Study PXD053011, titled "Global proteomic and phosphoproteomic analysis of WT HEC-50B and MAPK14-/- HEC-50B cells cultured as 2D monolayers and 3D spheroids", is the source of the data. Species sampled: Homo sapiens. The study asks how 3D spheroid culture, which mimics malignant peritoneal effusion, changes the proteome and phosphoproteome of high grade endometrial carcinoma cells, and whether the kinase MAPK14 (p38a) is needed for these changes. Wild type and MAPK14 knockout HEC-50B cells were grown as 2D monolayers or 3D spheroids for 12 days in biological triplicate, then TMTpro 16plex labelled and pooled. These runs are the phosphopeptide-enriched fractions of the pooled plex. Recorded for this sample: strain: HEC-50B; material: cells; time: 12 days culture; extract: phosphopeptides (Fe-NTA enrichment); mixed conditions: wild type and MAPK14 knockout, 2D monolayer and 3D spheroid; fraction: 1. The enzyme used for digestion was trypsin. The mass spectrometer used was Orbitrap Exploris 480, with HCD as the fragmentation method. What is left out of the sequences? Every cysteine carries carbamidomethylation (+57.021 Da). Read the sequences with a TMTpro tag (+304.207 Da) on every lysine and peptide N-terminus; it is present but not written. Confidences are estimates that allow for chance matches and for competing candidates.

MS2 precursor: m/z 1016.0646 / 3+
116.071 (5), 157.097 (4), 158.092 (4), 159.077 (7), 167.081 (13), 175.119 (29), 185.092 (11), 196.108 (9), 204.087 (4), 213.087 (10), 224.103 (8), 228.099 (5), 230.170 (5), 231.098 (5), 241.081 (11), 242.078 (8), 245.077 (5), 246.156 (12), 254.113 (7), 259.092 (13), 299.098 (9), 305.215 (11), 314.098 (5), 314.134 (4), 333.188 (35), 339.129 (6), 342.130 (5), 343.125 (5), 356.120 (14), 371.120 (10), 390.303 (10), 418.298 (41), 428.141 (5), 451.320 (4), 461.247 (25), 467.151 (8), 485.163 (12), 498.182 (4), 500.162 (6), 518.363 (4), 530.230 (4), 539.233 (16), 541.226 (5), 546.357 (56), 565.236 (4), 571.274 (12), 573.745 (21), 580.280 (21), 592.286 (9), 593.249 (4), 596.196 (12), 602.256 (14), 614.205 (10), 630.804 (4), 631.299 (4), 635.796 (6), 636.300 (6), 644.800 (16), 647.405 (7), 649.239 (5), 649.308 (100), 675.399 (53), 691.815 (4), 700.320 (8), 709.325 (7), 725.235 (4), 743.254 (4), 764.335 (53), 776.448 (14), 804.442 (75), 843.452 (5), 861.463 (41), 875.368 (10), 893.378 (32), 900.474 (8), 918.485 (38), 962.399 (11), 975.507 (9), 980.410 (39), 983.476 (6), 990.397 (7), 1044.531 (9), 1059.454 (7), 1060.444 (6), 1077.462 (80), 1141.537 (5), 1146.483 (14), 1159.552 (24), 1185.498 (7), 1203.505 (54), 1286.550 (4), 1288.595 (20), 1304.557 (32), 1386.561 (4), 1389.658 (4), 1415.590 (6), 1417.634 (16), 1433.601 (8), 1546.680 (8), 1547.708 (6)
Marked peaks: y6 649.31, y10 1077.46, b4 804.44, b2 546.36, y12-H3PO4 1203.51, b3 675.40, y7 764.34, b5 861.46, b1 418.30, y9 980.41, b6 918.49, y3 333.19, y8 893.38, y13-H3PO4 1304.56, y1 175.12, y4 461.25, b9-H3PO4 1159.55, y11-H3PO4 2+ 573.75, b10-H3PO4 1288.60, b11-H3PO4 1417.63, y10 2+ 539.23, y12-H3PO4 2+ 602.26, a4 776.45, y11-H3PO4 1146.48, int PS-H2O 167.08, int EE 259.09, y2 246.16, int EE-H2O 241.08, intact tag 305.22, y9-H2O 962.40, int PS 185.09, int ET-H2O 213.09, y8-H2O 875.37, a1 390.30, y5 592.29, b8-H3PO4 1044.53, b7 975.51, y14-H3PO4 1433.60, b6-H2O 900.47, b12-H3PO4 1546.68, y10-H2O 1059.45, a3 647.41, int TG 159.08, y10-NH3 1060.44, int ET 231.10, int DE 245.08, b5-H2O 843.45, y6-H2O 631.30, y1-NH3 158.09, int PSE 314.13, a2 518.36, y10-H2O 2+ 530.23, int PS-CO 157.10, b10 1386.56
Proposed peptides:
1. LQEEGGGS(+79.97)DEEETGS(+79.97)PSEDGMQSAR (confidence 99%)
Chemical formula: C107[13C]7H183N31[15N]2O58P2S
Monoisotopic mass: 3045.1756 Da
Mass error: -1.2 ppm
Explained intensity: 78%
Cleavages seen: 18 of 24
Neutral mass: 3045.172 Da